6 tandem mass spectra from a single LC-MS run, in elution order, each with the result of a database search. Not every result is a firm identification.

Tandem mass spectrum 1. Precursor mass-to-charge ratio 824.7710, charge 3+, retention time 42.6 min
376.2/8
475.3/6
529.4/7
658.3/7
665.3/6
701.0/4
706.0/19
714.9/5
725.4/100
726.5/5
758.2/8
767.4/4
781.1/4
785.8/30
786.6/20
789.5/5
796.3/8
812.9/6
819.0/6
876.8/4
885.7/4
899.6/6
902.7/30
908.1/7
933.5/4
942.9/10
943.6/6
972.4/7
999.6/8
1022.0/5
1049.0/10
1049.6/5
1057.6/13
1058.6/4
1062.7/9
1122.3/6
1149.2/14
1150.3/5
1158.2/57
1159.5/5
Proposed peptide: (+229.16)-EAVEQFESQGVDLSNIVK(+229.16), carrying a sodium ion in place of a proton (+21.982 Da) at an undetermined site
Confidence in the match: 90%
Alternatives: none close
Fragment annotation: 785.8 = b12^2+ | 902.7 = y6 | 786.6 = b5 | 706.0 = y11^2+ | 1057.6 = y17^2+ | 942.9 = b15^2+ | 1062.7 = b7 | 999.6 = b16^2+ | 376.2 = y1 | 529.4 = b3 | 908.1 = y14^2+ | 972.4 = y15^2+ | 658.3 = b4 | 819.0 = precursor-H2O^3+ | 475.3 = y2 | 1022.0 = y16^2+ | 789.5 = y5 | 933.5 = b6

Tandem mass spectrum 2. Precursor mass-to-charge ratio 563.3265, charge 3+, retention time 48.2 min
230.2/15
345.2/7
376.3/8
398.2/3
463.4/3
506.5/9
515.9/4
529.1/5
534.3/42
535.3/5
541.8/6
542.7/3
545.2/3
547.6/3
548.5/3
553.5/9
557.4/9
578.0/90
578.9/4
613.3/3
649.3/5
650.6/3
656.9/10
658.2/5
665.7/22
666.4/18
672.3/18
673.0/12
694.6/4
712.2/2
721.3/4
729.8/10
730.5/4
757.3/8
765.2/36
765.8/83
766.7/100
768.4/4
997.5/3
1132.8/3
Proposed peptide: (+229.16)-DSLIFLVDASK(+229.16) with a sodium ion in place of a proton (+21.982 Da) (unlocalised)
Confidence in the match: 40%
Alternatives: something else - 60%
Fragment annotation: 578.0 = b8^2+ | 534.3 = y3 | 672.3 = y10^2+ | 656.9 = b10^2+ | 557.4 = precursor-H2O^3+ | 376.3 = y1 | 345.2 = b1 | 658.2 = b4 | 535.3 = y3 M+1 | 515.9 = y7^2+ | 463.4 = y2 | 613.3 = b9^2+ | 545.2 = b3

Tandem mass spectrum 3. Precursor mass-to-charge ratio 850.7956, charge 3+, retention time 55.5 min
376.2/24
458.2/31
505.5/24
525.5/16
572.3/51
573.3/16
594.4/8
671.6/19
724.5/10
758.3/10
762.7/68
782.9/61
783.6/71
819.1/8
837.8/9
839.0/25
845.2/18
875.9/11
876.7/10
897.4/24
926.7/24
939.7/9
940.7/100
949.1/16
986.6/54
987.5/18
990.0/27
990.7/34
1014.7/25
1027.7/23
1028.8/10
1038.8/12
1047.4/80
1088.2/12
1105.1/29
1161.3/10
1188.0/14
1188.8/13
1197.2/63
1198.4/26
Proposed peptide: (+229.16)-LDGNELDLSLSDLNEVPVK(+229.16) and a sodium ion in place of a proton (+21.982 Da), position not fixed by the fragments
Confidence in the match: 40%
Alternatives: something else - 60%
Fragment annotation: 940.7 = b15^2+ | 1047.4 = y17^2+ | 762.7 = b12^2+ | 782.9 = y12^2+ | 986.6 = b7 | 572.3 = y3 | 458.2 = b2 | 1105.1 = y18^2+ | 990.0 = b16^2+ | 376.2 = y1 | 897.4 = y14^2+ or y6-NH3 | 1027.7 = y7 | 671.6 = y4 | 845.2 = precursor-H2O^3+ | 987.5 = b7 M+1 | 573.3 = y3 M+1 | 1088.2 = b18^2+ | 875.9 = b14^2+ | 1028.8 = y7 M+1 | 758.3 = b5 | 819.1 = b13^2+

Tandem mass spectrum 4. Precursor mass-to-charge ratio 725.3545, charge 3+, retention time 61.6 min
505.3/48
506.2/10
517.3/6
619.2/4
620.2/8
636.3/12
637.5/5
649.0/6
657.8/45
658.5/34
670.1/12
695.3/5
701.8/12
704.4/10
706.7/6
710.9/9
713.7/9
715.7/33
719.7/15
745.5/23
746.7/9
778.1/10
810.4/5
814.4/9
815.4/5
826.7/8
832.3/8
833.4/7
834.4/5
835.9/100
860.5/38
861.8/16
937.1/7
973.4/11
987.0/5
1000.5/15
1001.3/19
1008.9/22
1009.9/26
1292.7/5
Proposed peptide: (+229.16)-SSLLDDLLTESEDMAQR with a sodium ion in place of a proton (+21.982 Da); the site is not settled
Confidence in the match: 90%
Alternatives: none close
Fragment annotation: 835.9 = b13^2+ | 505.3 = y4 | 657.8 = y11^2+ | 860.5 = b6 | 715.7 = y12^2+ | 745.5 = b5 | 1000.5 = b16^2+ | 719.7 = precursor-H2O^3+ | 670.1 = b10^2+ | 973.4 = b7 | 506.2 = y4 M+1 | 778.1 = b12^2+ | 704.4 = b11-H2O^2+ | 713.7 = b11^2+ | 620.2 = y5 | 517.3 = b3 | 649.0 = y11-H2O^2+

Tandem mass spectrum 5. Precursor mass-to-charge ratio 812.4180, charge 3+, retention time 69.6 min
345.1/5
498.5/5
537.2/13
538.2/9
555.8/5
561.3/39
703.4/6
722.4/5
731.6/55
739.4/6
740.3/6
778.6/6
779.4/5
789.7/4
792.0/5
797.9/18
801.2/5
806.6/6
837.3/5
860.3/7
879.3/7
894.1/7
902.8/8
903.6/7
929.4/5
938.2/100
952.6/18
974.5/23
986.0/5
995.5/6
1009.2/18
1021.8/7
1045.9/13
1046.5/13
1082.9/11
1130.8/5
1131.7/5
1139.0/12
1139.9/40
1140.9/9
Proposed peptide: (+229.16)-DTDAAVGDNIGYITFVLFPR, carrying a sodium ion in place of a proton (+21.982 Da) at an undetermined site
Confidence in the match: 40%
Alternatives: something else - 60%
Fragment annotation: 938.2 = y17^2+ | 561.3 = b3 | 974.5 = y8-H2O | 952.6 = b16^2+ | 1009.2 = b17^2+ | 1045.9 = y19^2+ | 1082.9 = b18^2+ | 902.8 = y16^2+ or b15^2+ | 703.4 = b5 | 806.6 = precursor-H2O^3+ | 995.5 = y18^2+ | 778.6 = y6 | 345.1 = b1 | 722.4 = b12^2+

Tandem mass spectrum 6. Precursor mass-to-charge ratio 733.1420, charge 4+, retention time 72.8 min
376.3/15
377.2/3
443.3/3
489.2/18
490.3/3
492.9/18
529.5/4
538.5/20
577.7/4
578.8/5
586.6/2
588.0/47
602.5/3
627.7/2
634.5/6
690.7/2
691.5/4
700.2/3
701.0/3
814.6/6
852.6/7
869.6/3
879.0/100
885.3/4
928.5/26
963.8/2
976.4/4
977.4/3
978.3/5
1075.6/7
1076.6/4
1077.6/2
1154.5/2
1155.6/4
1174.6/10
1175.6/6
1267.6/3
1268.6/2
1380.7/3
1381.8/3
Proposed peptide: (+229.16)-N(+0.98)AIDDGC(+57.02)VVPGAGAVEVAMAEALIK(+229.16)
Confidence in the match: 75%
Alternatives: something else - 25%
Fragment annotation: 588.0 = y9^2+ or b9^2+ | 538.5 = y8^2+ or b8^2+ | 489.2 = y2 | 376.3 = y1 | 1174.6 = b9 or y9 | 691.5 = b12-H2O^2+ | 976.4 = b7 | 1155.6 = b22-H2O^2+ | 377.2 = y1 M+1 | 490.3 = y2 M+1 | 602.5 = y3 | 977.4 = b7 M+1

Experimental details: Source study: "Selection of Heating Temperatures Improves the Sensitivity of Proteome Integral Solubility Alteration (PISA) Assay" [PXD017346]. The analysed material came from Homo sapiens. Recorded for this sample: material: cell line lysate. Proteins were cut into peptides with trypsin. The instrument was Orbitrap Fusion, and the fragmentation method was CID. Fragment masses are of low resolution, good to about 0.5 m/z.